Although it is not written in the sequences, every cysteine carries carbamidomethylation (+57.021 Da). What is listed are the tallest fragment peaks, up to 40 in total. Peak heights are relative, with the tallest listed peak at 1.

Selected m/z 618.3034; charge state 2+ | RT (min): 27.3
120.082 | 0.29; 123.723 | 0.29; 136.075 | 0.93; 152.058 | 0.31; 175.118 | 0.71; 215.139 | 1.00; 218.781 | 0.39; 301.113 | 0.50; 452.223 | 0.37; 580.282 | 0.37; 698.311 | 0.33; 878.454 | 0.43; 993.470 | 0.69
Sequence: LEDGQLQYNR
Confidence: 99%
Molecular formula: C52H82N16O19 | Monoisotopic mass: 1234.5942 Da | Precursor mass error: -1.6 ppm | Intensity explained: 69% | Cleavages seen: 4 of 9 | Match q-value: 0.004 | Protein match: Uncharacterized protein (PROFUN_03927, A0A2P6MTP8) | Position in protein: 308-317 | Organism: Planoprotostelium fungivorum | Residues whose order the peaks leave open: L1-E2, D3-L6, Y8-N9
Peak annotations: 136.075 (immonium Y); 175.118 (y1); 215.139 (a2); 301.113 (int. DGQ); 452.223 (y3); 580.282 (y4); 993.470 (y8)

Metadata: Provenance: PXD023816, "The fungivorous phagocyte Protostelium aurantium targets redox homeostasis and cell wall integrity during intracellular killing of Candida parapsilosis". The study's record names Lodderomyces parapsilosis and Planoprotostelium fungivorum. Recorded for this sample: material: amoeba trophozoite cytoplasmic granules; medium: 2 mM phosphate buffer with Candida parapsilosis as food; extract: 2% acetic acid extract of membrane pellet, 10 kDa concentrated. For digestion, trypsin was used. Mass spectrometer used: Q Exactive HF.